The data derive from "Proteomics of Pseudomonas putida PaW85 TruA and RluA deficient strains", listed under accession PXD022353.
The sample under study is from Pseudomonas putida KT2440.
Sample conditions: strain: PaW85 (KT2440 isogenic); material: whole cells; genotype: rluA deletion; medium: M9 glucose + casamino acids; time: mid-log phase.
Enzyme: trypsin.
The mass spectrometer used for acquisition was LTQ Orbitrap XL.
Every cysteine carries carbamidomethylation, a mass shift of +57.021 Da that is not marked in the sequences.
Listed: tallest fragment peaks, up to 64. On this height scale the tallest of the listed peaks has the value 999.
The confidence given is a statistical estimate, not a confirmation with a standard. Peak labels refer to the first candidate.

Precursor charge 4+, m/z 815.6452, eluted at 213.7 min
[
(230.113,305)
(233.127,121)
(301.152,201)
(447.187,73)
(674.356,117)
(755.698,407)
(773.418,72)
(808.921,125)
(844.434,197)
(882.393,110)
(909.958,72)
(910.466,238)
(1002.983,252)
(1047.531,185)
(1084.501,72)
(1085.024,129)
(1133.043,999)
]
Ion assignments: 674.36: y7; 773.42: y8; 1047.53: y10; 808.92: y16++; 844.43: y17++; 909.96: y18++; 1002.98: y20++; 1084.50: y21++; 1133.04: y22++; 755.70: y22+++; 230.11: b2; 301.15: b3; 882.39: b8; 447.19: int PYGE
Candidates, best first:
  TQAFYEAALPYGEMAAQALADHHVANGGISR | 0.90
Modified residues: none
Calculated mass: 3258.5516 Da
Precursor mass error: +0.0 ppm
Explained intensity: 87%
Observed mass: 3258.552 Da
Stretches of unproven order: T1-Q2, F4-A8, G12-E13, A16-D21, A25-R31